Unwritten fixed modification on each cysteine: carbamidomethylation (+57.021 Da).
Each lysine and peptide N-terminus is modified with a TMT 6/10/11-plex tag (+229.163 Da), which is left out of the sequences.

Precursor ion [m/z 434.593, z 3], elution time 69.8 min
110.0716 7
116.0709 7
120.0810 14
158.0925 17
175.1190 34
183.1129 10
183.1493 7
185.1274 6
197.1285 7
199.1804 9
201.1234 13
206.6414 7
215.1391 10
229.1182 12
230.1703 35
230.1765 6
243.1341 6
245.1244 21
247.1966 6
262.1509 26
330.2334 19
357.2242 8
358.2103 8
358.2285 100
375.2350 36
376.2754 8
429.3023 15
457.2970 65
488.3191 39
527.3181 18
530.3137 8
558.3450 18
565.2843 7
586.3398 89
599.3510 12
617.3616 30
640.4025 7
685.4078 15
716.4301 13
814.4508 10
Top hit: QVEVELLSR - 0.99
Formula: C54[13C]4H101N14[15N]O18; Monoisotopic mass: 1300.7554 Da; Backbone bonds with an ion: 8 of 8; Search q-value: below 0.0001; Protein's organism: Homo sapiens; Stretches of unproven order: none
Fragment ions:
y1-NH3: 158.0925
y1: 175.1190
int LS-H2O: 183.1129
int LS: 201.1234
int EL-CO: 215.1391
int VE: 229.1182
tag ion: 230.1703
int EL: 243.1341
y2-NH3: 245.1244
y2: 262.1509
a1: 330.2334
y3-H2O: 357.2242
y3-NH3: 358.2103
b1: 358.2285
y3: 375.2350
a2: 429.3023
b2: 457.2970
y4: 488.3191
a3: 558.3450
b3: 586.3398
y5-H2O: 599.3510
y5: 617.3616
b4: 685.4078
y6: 716.4301
b5: 814.4508

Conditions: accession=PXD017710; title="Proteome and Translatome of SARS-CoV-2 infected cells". Sample species: Homo sapiens. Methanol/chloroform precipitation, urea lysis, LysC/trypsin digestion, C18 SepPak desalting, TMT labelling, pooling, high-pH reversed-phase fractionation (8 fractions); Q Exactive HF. Experimental condition: run type: fraction series; material: cells; fraction: 3. Proteins were cut into peptides with trypsin. Spectra were recorded on Q Exactive HF using HCD fragmentation.